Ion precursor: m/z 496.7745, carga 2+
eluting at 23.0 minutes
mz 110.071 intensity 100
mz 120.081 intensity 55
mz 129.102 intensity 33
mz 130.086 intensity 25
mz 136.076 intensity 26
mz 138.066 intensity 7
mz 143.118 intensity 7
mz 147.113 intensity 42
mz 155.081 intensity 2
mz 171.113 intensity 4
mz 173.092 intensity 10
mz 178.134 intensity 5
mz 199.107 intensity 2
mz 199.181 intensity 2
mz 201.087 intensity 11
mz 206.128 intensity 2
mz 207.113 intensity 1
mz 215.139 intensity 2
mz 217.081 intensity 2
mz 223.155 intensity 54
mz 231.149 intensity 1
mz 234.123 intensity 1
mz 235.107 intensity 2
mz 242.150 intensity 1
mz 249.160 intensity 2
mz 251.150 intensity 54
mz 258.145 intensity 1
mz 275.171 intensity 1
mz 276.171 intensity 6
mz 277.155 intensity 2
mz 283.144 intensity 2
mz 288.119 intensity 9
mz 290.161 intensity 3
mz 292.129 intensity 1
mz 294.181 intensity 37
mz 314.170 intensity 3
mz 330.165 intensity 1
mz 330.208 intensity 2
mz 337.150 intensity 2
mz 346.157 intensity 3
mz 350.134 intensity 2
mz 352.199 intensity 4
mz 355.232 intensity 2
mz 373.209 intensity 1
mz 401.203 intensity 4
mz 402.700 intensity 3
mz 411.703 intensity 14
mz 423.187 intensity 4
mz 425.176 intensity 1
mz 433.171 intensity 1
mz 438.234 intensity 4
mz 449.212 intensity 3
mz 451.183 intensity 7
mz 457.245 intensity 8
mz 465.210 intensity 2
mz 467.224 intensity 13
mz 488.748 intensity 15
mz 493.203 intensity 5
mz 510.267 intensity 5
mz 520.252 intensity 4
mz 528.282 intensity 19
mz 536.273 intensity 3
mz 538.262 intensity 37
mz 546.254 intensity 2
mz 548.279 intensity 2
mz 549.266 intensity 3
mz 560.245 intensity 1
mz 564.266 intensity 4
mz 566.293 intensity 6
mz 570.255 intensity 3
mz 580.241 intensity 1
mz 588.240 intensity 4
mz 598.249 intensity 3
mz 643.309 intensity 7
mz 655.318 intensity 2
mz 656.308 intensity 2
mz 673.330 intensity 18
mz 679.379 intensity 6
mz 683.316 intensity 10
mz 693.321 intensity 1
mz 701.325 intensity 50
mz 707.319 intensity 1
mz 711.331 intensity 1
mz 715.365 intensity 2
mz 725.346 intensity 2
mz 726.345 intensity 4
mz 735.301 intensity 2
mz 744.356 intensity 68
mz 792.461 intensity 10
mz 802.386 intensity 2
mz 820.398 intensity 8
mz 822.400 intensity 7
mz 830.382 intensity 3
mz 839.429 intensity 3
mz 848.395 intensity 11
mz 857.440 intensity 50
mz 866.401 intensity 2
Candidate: AELIQYQK
Match confidence: 0.99
Mods: none; Molecular formula: C45H73N11O14; Theoretical neutral mass: 991.5338 Da; Matched intensity: 19%; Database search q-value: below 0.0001; Organism: Mus musculus; Neutral mass: 991.534 Da; Order taken from the database: A1-E2
Peaks accounted for:
147.113: y1
129.102: y1-H2O
136.076: imm Y
130.086: y1-NH3
201.087: b2
173.092: a2
792.461: y6
679.379: y5
566.293: y4
438.234: y3
549.266: y4-NH3
314.170: b3
548.279: y4-H2O
275.171: y2
258.145: y2-NH3
Likely also present: HLTDAYFK (2+), giving b2 251.150, y2 294.181, b3 352.199, y3 457.245, b4 467.224, y4 528.282, b5 538.262, y5 643.309, b6 701.325, y6 744.356, b7 848.395, y7 857.440

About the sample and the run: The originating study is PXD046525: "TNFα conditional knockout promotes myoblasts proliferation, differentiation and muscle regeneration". The sample material stems from Mus musculus. Proteolysis: trypsin. How were the spectra acquired? On Orbitrap Exploris 480, using HCD.